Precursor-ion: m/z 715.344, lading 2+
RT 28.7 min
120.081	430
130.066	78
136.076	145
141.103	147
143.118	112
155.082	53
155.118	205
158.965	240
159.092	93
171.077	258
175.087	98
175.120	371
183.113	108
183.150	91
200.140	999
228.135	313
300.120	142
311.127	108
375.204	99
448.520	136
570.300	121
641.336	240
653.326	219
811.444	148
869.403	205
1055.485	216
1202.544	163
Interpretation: NIFWTDSYLDR [99%]
Modifications: none
Cleavages seen: 5 of 10
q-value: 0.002
Protein: Nidogen-1 (NID1, F6XH19)
Organism: Equus caballus
Order not shown by the fragments: N1-I2, T5-D6, S7-D10
Labelled peaks:
y(1): 175.120
y(5): 653.326
y(7): 869.403
y(8): 1055.485
y(9): 1202.544
b(2): 228.135
b(3): 375.204
a(2): 200.140
Imm-F: 120.081
Imm-Y: 136.076
Imm-W: 159.092

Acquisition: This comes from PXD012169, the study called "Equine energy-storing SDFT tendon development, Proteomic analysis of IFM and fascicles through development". The origin of the sample is Equus caballus. Recorded for this sample: material: superficial digital flexor tendon interfascicular matrix. For digestion, trypsin was used. Note that the instrument was Q Exactive.